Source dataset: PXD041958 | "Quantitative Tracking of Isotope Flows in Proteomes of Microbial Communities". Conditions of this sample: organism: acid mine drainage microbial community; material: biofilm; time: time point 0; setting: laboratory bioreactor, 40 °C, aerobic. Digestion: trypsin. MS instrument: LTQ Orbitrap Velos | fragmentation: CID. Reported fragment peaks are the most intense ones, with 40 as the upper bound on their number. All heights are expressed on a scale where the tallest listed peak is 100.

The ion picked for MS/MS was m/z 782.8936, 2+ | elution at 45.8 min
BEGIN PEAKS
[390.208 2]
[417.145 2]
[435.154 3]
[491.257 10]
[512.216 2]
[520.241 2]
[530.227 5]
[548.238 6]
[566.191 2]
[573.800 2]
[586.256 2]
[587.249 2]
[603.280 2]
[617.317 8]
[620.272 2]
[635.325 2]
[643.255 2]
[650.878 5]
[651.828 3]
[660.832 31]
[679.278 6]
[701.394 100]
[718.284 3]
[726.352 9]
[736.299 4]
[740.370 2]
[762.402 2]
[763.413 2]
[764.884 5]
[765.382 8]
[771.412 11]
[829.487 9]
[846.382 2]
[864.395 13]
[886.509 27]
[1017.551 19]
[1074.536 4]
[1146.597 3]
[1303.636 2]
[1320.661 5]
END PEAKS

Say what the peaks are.
390.208: y3, 435.154: int. MSSE, 491.257: y4, 520.241: a5, 530.227: b5-H2O, 548.238: b5, 573.800: y10^2, 617.317: y11^2, 651.828: y12-H2O^2, 660.832: y12^2, 679.278: b6, 701.394: y6, 718.284: b7-H2O, 726.352: y13^2, 736.299: b7, 829.487: y7, 846.382: b8-H2O, 864.395: b8, 886.509: y8, 1017.551: y9, 1074.536: b10, 1146.597: y10, 1303.636: b12, 1320.661: y12

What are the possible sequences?
1. IMSSEMGKPITQSR	near certain